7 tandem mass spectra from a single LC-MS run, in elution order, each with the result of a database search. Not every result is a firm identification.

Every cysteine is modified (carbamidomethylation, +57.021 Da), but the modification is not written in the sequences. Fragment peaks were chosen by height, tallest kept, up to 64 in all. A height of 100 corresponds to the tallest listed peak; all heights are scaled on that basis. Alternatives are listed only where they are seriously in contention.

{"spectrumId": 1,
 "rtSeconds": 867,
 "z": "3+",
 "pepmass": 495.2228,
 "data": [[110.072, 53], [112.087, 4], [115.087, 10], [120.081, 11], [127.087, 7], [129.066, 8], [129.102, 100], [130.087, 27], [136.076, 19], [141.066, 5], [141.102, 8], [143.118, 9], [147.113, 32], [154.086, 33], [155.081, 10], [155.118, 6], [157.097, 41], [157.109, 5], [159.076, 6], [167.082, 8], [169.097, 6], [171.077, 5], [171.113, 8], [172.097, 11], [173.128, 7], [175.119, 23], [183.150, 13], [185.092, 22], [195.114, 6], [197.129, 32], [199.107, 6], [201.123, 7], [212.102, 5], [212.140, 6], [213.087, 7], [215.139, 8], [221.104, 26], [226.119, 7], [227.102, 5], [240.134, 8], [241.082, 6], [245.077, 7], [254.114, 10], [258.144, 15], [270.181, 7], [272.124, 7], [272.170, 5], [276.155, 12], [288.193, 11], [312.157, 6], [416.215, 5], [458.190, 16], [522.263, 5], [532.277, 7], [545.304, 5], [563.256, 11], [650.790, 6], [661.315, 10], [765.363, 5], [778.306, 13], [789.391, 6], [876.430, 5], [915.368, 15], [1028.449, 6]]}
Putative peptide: SPSSPIHEEDEEK - almost certain, 99%
Elemental formula: C61H94N16O27 | Precursor mass error: -0.6 ppm | Explained intensity: 47% | Neutral mass: 1482.647 Da | Order not shown by the fragments: S1-P2, E8-E11
What each peak is: H immonium (110.07), y1-H2O (129.10), y1-NH3 (130.09), y1 (147.11), a2 (157.10), b2-H2O (167.08), b2 (185.09), b3-H2O (254.11), y2-H2O (258.14), b3 (272.12), y2 (276.16), y7^2 (458.19), y9^2 (563.26), y6 (778.31), y7 (915.37), y8 (1028.45)

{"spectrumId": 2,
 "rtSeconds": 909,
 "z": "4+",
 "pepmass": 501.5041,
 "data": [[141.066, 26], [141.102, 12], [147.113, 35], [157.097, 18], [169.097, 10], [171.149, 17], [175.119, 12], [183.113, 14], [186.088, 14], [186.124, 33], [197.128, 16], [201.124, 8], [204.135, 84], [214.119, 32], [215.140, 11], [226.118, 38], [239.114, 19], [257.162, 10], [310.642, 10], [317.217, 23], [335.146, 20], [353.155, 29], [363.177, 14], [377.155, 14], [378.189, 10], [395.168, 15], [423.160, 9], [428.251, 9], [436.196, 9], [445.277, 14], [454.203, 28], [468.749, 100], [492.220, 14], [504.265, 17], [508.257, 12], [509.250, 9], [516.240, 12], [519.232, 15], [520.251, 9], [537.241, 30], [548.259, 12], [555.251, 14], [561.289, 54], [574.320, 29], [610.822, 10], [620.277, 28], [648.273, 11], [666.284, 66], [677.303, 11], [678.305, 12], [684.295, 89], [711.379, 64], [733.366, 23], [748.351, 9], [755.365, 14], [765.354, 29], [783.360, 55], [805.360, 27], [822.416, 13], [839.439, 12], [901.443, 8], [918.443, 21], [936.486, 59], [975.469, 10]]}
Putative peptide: SQHTTEVVGGAPQHEQIGK - almost certain, 99%
Elemental formula: C84H135N27O30 | Precursor mass error: +0.2 ppm | Explained intensity: 79% | Neutral mass: 2001.987 Da | Order not shown by the fragments: S1-H3
What each peak is: internal AP-CO (141.10), y1 (147.11), internal VG (157.10), internal AP (169.10), internal GGA (186.09), y2-H2O (186.12), y2 (204.14), internal VGG (214.12), internal PQ (226.12), internal HT (239.11), y3 (317.22), b3-H2O (335.15), b3 (353.16), internal PQH (363.18), internal QHE-H2O (377.16), internal QHE (395.17), y4-NH3 (428.25), b4-H2O (436.20), y4 (445.28), b4 (454.20), y8^2 (468.75), internal PQHE (492.22), y9^2 (504.27), b15^3 (520.25), b5-H2O (537.24), b5 (555.25), y11^2 (561.29), y5 (574.32), y12^2 (610.82), internal PQHEQ (620.28), b6-H2O (666.28), b6 (684.30), y6 (711.38), internal PQHEQI (733.37), a7 (755.37), b7-H2O (765.35), b7 (783.36), y7-NH3 (822.42), y7 (839.44), y8 (936.49)

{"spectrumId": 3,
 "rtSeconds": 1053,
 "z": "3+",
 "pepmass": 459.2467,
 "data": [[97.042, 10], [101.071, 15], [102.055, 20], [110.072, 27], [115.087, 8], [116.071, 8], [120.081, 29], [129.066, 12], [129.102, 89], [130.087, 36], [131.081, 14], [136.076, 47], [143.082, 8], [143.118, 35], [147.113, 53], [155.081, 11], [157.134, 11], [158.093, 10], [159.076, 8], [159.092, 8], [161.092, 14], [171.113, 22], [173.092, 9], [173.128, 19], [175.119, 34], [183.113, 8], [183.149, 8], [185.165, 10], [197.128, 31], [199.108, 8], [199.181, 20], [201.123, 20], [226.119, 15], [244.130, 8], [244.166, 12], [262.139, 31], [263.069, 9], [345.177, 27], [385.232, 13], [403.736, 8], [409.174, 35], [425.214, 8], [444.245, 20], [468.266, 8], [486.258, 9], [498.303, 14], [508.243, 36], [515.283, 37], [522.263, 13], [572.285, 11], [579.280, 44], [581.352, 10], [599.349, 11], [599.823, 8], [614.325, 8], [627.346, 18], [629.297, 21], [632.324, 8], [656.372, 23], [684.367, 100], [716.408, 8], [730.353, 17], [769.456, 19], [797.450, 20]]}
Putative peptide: LIRDEGLAVM[+15.9949]DK - almost certain, 99%
Elemental formula: C58H102N16O20S | Precursor mass error: +0.4 ppm | Explained intensity: 51% | Neutral mass: 1374.718 Da | Order not shown by the fragments: L1-D4
What each peak is: E immonium (102.06), y1-H2O (129.10), y1-NH3 (130.09), y1 (147.11), a2 (199.18), y2-H2O (244.13), y2 (262.14), y3-CH4SO (345.18), y3 (409.17), y4-CH4SO (444.25), b4 (498.30), y4 (508.24), y5-CH4SO (515.28), y5 (579.28), a5 (599.35), b5 (627.35), a6 (656.37), b6 (684.37), a7 (769.46), b7 (797.45)

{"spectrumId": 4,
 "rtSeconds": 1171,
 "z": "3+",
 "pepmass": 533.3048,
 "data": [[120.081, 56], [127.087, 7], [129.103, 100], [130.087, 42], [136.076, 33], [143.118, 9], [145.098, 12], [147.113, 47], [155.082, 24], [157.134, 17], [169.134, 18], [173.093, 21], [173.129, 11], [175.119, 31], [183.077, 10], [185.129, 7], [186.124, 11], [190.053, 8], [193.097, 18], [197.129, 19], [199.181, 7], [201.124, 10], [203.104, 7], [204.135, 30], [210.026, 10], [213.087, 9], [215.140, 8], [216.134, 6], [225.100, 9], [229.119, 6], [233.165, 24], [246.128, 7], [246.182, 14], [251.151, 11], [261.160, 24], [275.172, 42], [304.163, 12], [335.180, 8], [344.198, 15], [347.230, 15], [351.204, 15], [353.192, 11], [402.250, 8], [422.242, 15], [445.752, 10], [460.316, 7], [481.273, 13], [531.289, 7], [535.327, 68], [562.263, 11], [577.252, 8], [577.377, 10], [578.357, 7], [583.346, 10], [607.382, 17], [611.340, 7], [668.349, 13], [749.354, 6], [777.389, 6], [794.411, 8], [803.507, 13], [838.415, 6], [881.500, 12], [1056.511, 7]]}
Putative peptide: EAEIHSKPVFITVK - almost certain, 99%
Elemental formula: C74H120N18O21 | Precursor mass error: +3.1 ppm | Explained intensity: 39% | Neutral mass: 1596.893 Da | Order not shown by the fragments: E1-I4, H5-K7, P8-V9
What each peak is: F immonium (120.08), y1-H2O (129.10), y1-NH3 (130.09), y1 (147.11), a2 (173.09), b2-H2O (183.08), y2 (246.18), internal PVF (344.20), y3 (347.23), internal HSK (353.19), y7^2 (402.25), y4 (460.32), b5-H2O (562.26), y10^2 (578.36), y5 (607.38), b12-NH3^2 (668.35), b7-H2O (777.39), y7 (803.51)

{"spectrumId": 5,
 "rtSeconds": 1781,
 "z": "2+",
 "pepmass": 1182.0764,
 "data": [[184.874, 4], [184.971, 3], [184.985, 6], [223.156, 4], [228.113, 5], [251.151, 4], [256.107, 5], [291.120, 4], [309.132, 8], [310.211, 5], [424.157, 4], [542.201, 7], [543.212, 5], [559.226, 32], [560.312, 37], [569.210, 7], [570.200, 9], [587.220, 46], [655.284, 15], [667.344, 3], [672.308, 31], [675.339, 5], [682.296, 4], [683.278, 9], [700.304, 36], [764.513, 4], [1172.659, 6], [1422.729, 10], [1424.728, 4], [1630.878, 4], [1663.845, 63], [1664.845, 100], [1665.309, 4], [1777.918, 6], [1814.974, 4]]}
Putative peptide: YDGNHIPGSPLQFYVDAINSR - highly likely, 90%
Elemental formula: C106H155N29O33 | Precursor mass error: +1.7 ppm | Explained intensity: 79% | Neutral mass: 2362.138 Da | Order not shown by the fragments: Y1-H5, P7-S9, P10-V15, A17-R21
What each peak is: internal HI-CO (223.16), internal HI (251.15), internal GNH (309.13), internal DGNH (424.16), a5 (559.23), y5 (560.31), b5-H2O (569.21), b5 (587.22), a6 (672.31), y6 (675.34), b6-H2O (682.30), b6-NH3 (683.28), b6 (700.30), y12 (1422.73), y15 (1663.85), y15 isotope (1664.85)

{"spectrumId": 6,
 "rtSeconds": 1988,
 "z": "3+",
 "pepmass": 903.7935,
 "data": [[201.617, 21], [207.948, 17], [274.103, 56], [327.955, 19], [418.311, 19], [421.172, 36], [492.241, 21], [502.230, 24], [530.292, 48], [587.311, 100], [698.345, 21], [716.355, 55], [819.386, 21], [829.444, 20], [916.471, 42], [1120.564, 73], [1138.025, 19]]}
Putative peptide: SADFVVEAIGTEVGTLGFSIEGPSQAK - highly likely, 90%
Elemental formula: C120H189N29O42 | Precursor mass error: +1.5 ppm | Explained intensity: 81% | Neutral mass: 2708.359 Da | Order not shown by the fragments: S1-D3, V5-A8, I9-L16, G17-F18, P23-K27
What each peak is: b3 (274.10), b4 (421.17), b5-H2O (502.23), y5 (530.29), y6 (587.31), y7-H2O (698.35), y7 (716.36), b8 (819.39), y8 (829.44), y9 (916.47), y11 (1120.56)

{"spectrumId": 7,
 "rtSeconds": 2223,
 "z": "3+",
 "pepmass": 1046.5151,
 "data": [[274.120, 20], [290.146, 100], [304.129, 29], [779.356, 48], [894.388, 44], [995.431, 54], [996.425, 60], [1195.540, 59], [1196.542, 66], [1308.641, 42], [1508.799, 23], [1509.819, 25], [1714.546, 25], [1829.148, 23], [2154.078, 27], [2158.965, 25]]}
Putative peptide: SSFITALAGELEHSICLLSLTDSSLSDDR - about even, 60%; else other - about even, 40%
Neutral mass: 3136.523 Da
What each peak is: y2 (290.15), b3-H2O (304.13), y7 (779.36), y8 (894.39), y9 (995.43), y11 (1195.54), y11 isotope (1196.54), y12 (1308.64)

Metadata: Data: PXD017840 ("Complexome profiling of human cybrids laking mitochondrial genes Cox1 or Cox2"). The sample is from Homo sapiens. The sample: run type: fraction series; strain: 143B osteosarcoma-derived cybrid; genotype: lacking mitochondrial MT-CO1 (Cox1); extract: blue-native gel slice, in-gel tryptic digest; fraction: 30. The digesting enzyme was trypsin. Peptides were fragmented with HCD and the spectra were recorded on Q Exactive.